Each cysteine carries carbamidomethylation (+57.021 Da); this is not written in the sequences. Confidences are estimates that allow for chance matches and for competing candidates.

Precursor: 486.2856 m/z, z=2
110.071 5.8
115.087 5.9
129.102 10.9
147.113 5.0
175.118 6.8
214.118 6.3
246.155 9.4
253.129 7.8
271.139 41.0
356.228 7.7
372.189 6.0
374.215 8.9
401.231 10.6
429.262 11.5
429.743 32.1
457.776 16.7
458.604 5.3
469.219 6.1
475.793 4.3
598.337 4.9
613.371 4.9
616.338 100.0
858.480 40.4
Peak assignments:
- y1 +R, 175.118
- y2 +A, 246.155
- y3 +Q, 374.215
- y5 +EL, 616.338
- y6 +K(+114.04), 858.480
- y6++, 429.743
- b2 +IK(+114.04), 356.228
- y5-H2O, 598.337
- int K(+114.04)E, 372.189
Proposed peptides:
#1 IK(+114.04)ELQAR (50%)
#2 LK(+114.04)ELQAR (50%)
The I/L forms fit the peaks equally well.
Precursor neutral mass: 970.557 Da

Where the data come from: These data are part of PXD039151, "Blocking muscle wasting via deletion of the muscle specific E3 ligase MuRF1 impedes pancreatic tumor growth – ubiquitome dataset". Organism of origin: Mus musculus. Experimental condition: material: tibialis anterior muscle (pooled); extract: diGly (K-ε-GG) ubiquitin remnant peptide enrichment. The proteins were cleaved with trypsin. Mass spectrometer Orbitrap Fusion Lumos, fragmentation HCD.